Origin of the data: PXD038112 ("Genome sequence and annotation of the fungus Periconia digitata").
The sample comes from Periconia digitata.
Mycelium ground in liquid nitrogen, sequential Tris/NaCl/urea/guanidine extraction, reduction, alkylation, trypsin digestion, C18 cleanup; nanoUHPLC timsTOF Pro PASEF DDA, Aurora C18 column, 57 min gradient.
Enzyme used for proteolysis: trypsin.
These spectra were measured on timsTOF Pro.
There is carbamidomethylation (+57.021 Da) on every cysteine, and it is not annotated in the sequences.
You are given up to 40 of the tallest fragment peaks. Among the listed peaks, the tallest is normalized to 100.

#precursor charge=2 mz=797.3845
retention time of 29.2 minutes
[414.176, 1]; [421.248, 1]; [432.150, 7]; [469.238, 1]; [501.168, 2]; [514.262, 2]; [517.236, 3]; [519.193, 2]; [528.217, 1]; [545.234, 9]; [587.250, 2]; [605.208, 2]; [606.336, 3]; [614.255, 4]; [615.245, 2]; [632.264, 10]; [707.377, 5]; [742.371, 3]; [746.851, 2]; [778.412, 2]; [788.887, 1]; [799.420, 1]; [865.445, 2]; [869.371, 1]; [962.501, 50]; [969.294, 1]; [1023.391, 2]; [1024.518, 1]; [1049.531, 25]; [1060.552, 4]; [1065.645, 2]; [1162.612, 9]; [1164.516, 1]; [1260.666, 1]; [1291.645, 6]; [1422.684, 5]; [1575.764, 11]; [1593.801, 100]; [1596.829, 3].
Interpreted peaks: 421.248: y3 +FVR | 606.336: y5 +AN | 707.377: y6 +T | 778.412: y7 +A | 865.445: y8 +S | 962.501: y9 +P | 1049.531: y10 +S | 1162.612: y11 +L | 1291.645: y12 +E | 1422.684: y13 +M | 432.150: b4 | 545.234: b5 +L | 632.264: b6 +S | 614.255: b6-H2O | 615.245: b6-NH3 | 869.371: b9-H2O | 517.236: a5
Plausible peptides:
1. NGMELSPSATANFVR	very high, 99%
Molecular formula: C67H108N20O23S | Calculated mass: 1592.7617 Da | Explained intensity: 50% | Organism: Periconia digitata